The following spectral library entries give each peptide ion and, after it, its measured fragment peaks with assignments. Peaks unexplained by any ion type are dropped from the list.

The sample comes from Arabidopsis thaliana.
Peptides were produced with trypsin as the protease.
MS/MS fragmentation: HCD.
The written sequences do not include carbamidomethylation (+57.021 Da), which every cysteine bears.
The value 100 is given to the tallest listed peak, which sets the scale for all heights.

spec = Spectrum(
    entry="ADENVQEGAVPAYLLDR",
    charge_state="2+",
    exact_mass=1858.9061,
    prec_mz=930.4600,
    ions=[(175.119, 24, "y1"), (187.071, 13, "b2"), (217.081, 7, "internal DE-CO"), (228.134, 5, "internal VQ"), (244.093, 12, "internal EN"), (245.075, 6, "internal DE"), (258.109, 7, "internal QE"), (290.148, 5, "y2"), (325.150, 6, "internal ENV-H2O"), (332.159, 6, "internal PAY"), (343.161, 4, "internal ENV"), (359.122, 10, "internal DEN"), (430.158, 15, "b4"), (445.244, 8, "internal PAYL"), (501.231, 6, "a5"), (511.211, 6, "b5-H2O"), (512.199, 9, "b5-NH3"), (529.225, 21, "b5"), (640.253, 8, "b6-NH3"), (679.375, 5, "y5"), (786.333, 6, "b7"), (830.433, 7, "y7-NH3"), (847.467, 100, "y7"), (946.532, 26, "y8"), (1017.581, 12, "y9"), (1074.593, 80, "y10"), (1185.614, 8, "y11-H2O"), (1203.633, 51, "y11"), (1313.671, 10, "y12-H2O"), (1314.670, 29, "y12-NH3"), (1331.694, 67, "y12"), (1430.747, 8, "y13")]
)
Probability correct: 0.99

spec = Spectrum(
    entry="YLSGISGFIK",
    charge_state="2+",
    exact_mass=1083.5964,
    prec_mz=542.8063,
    ions=[(120.080, 5, "imm. F"), (129.102, 7, "y1-H2O"), (130.086, 4, "y1-NH3"), (136.075, 100, "imm. Y"), (147.113, 6, "y1"), (249.159, 59, "a2"), (260.196, 5, "y2"), (277.154, 11, "b2"), (292.129, 5, "internal SGF"), (464.287, 7, "y4"), (551.321, 15, "y5"), (721.423, 13, "y7"), (790.446, 6, "y8-H2O"), (808.456, 49, "y8"), (921.539, 7, "y9")]
)
Probability correct: 0.99

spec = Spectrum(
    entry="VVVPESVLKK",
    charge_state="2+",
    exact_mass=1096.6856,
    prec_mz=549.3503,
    ions=[(129.102, 16, "y1-H2O"), (130.086, 5, "y1-NH3"), (147.113, 9, "y1"), (169.133, 2, "internal VP-CO"), (171.149, 75, "a2"), (187.107, 2, "internal SV"), (197.129, 2, "internal VP"), (199.108, 5, "internal PE-CO"), (199.144, 100, "b2"), (227.102, 10, "internal PE"), (242.186, 7, "internal LK"), (257.197, 2, "y2-H2O"), (275.207, 8, "y2"), (296.124, 5, "internal PES-H2O"), (298.140, 2, "internal ESV-H2O"), (298.212, 4, "b3"), (300.191, 2, "internal SVL"), (314.134, 13, "internal PES"), (316.150, 2, "internal ESV"), (388.292, 10, "y3"), (391.742, 4, "y7-H2O^2"), (400.747, 39, "y7^2"), (413.203, 22, "internal VPES"), (450.281, 4, "y8^2"), (487.359, 4, "y4"), (526.286, 16, "internal PESVL"), (574.391, 16, "y5"), (654.380, 9, "internal PESVLK"), (685.426, 3, "y6-H2O"), (703.433, 11, "y6"), (782.475, 4, "y7-H2O"), (800.485, 93, "y7"), (881.546, 2, "y8-H2O"), (899.553, 24, "y8"), (998.616, 3, "y9")]
)
Probability correct: 0.99

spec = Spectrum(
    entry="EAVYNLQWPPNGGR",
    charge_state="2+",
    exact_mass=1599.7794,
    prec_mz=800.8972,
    ions=[(136.075, 19, "imm. Y"), (159.091, 29, "imm. W"), (175.119, 23, "y1"), (201.086, 23, "b2"), (580.286, 11, "y6-NH3"), (597.311, 100, "y6"), (783.391, 53, "y7"), (911.444, 27, "y8"), (1024.525, 16, "y9"), (1138.574, 24, "y10"), (1301.619, 14, "y11")]
)
Probability correct: 0.99